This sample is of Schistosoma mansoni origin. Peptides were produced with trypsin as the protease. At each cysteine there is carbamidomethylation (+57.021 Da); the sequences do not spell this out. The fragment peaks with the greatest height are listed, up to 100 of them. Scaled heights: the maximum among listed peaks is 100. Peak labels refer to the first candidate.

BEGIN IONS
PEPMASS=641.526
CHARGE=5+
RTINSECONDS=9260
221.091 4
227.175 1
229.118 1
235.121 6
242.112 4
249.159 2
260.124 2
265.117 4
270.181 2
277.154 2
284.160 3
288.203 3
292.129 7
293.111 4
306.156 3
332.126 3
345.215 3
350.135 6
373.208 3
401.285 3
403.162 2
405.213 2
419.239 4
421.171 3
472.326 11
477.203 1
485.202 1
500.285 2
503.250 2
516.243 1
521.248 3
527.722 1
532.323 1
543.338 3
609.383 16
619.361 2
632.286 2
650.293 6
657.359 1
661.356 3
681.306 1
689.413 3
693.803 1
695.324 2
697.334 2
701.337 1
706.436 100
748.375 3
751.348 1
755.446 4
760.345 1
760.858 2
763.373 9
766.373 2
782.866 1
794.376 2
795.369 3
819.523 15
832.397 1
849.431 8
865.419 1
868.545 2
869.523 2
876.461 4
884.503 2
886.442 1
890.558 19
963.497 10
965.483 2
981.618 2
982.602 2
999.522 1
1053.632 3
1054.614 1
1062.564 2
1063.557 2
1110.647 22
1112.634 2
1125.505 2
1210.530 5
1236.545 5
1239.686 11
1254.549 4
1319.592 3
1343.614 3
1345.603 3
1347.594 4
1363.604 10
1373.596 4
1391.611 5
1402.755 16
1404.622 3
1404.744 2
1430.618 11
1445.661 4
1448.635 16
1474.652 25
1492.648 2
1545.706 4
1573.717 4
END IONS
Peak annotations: 288.203: y2 +LR | 401.285: y3 +I | 472.326: y4 +A | 609.383: y5 +H | 706.436: y6 +P | 819.523: y7 +L | 890.558: y8 +A | 1053.632: y9 +Y | 1110.647: y10 +G | 1239.686: y11 +E | 1402.755: y12 +Y | 260.124: b3 +TTG | 373.208: b4 +I | 1254.549: b13 | 1391.611: b14 +H | 1492.648: b15 +T | 689.413: y6-NH3 | 242.112: b3-H2O | 1236.545: b13-H2O | 1373.596: b14-H2O | 1474.652: b15-H2O | 1573.717: b16-H2O | 345.215: a4 | 221.091: internal GY | 227.175: internal IL | 235.121: internal PH | 249.159: internal IY-CO | 265.117: internal YE-CO | 270.181: internal GIV | 277.154: internal IY | 292.129: internal GYA | 293.111: internal YE | 306.156: internal PHA | 332.126: internal YEG-H2O | 350.135: internal YEG | 405.213: internal GYAL | 419.239: internal ALPH | 421.171: internal EGYA | 503.250: internal PIYE | 532.323: internal PHAIL
Assignment: TTGIVLDSGDGVTHTVPIYEGYALPHAILR with a calcium ion in place of two protons (+37.947 Da); the site is not settled 90%
Measured neutral mass: 3202.594 Da